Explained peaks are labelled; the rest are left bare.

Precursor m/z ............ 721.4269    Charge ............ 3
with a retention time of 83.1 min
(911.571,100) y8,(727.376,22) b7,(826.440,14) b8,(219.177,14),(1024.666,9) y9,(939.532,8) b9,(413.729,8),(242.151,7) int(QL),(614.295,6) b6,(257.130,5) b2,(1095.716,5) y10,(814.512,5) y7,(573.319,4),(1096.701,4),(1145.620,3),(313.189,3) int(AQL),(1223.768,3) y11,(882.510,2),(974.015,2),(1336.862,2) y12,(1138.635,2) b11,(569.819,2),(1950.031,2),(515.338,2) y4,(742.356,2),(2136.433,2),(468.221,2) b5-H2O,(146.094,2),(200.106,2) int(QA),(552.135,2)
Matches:
1) (+57.02)-AQASAQLVIQALPSVLINIR | less likely

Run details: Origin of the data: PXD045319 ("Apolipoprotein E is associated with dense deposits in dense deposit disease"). Sample from Homo sapiens. Recorded for this sample: material: laser-microdissected glomeruli (FFPE kidney biopsy); clinical group: dense deposit disease. Protein cleavage by trypsin.